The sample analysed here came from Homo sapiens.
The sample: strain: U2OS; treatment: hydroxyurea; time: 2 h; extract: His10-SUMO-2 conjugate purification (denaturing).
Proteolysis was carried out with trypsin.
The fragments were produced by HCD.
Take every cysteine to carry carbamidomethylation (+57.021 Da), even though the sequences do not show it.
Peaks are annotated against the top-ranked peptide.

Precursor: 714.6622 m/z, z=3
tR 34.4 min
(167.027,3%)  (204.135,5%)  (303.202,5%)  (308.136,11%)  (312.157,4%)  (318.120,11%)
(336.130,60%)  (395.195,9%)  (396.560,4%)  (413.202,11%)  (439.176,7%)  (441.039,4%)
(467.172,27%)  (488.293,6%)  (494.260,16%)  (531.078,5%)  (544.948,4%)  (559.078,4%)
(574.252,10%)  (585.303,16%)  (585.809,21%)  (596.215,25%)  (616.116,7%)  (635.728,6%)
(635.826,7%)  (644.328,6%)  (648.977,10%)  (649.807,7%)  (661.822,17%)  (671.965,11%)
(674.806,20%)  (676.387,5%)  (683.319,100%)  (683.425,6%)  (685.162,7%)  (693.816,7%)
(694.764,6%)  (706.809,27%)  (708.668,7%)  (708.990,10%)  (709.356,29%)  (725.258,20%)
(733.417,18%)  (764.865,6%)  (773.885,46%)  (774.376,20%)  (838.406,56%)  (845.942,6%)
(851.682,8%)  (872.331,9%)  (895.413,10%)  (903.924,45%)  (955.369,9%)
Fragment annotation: 488.29 -> y4, 585.30 -> y10²⁺, 635.83 -> y11²⁺, 709.36 -> y12²⁺, 773.89 -> y13²⁺, 838.41 -> y14²⁺, 903.92 -> y15²⁺, 336.13 -> b3, 467.17 -> b4, 596.22 -> b5, 725.26 -> b6, 872.33 -> b7, 895.41 -> y15-NH3²⁺, 318.12 -> b3-H2O, 955.37 -> b8-H2O, 308.14 -> a3, 439.18 -> a4, 708.67 -> parent-H2O³⁺, 708.99 -> parent-NH3³⁺, 585.81 -> y10²⁺+i
Rank 1: (-17.03)-QSHMEEFTPPSREDRNAK
Conf.: high, 90%
Mods: cyclisation to pyroglutamate on the N-terminus | Formula: C89H136N28O32S | Monoisotopic mass: 2140.9596 Da | Matched intensity: 53% | Protein match: Pre-mRNA cleavage complex 2 protein Pcf11 (PCF11, O94913) | Position in protein: 528-545 | Protein's organism: Homo sapiens | Residues whose order the peaks leave open: Q1-H3, P9-D14, R15-K18